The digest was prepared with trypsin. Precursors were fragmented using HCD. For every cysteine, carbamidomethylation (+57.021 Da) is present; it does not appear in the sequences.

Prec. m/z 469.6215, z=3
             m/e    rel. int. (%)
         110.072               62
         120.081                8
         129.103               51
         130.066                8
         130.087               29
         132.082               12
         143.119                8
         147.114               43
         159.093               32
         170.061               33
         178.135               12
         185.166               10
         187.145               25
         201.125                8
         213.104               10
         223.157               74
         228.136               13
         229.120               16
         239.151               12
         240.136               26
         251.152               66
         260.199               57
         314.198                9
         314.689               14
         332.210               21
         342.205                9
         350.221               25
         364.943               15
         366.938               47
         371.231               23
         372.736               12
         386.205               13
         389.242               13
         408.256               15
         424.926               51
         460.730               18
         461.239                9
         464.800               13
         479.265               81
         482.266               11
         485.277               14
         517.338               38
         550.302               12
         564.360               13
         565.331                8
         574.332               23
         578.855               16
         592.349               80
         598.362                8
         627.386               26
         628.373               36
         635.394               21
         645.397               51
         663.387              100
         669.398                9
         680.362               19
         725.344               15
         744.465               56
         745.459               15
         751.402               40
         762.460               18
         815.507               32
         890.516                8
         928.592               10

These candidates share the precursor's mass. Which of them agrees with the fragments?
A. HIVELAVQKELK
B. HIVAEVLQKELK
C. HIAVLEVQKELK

A fits best. Per candidate, the matched b and y ions number 22 for A, 13 for B and 14 for C.

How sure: 99%
Annotated peaks: 663.387 b6, 479.265 b4, 592.349 b5, 223.157 a2, 251.152 b2, 110.072 imm. H, 260.199 y2, 744.465 y6, 129.103 y1-H2O, 645.397 y5, 147.114 y1, 517.338 y4, 628.373 y5-NH3, 815.507 y7, 130.087 y1-NH3, 240.136 b4 2+, 627.386 y5-H2O, 350.221 b3, 574.332 b10 2+, 371.231 y3-H2O, 635.394 y11 2+, 332.210 b3-H2O, 762.460 b7, 229.120 internal VE, 578.855 y10 2+, 408.256 y7 2+, 485.277 internal VQKE, 314.689 y5-NH3 2+, 386.205 internal QKE, 389.242 y3, 464.800 y8 2+, 228.136 internal VQ, 372.736 y6 2+, 928.592 y8, 342.205 internal IVE, 314.198 y5-H2O 2+, 201.125 internal VE-CO, 890.516 b8, 565.331 b10-H2O 2+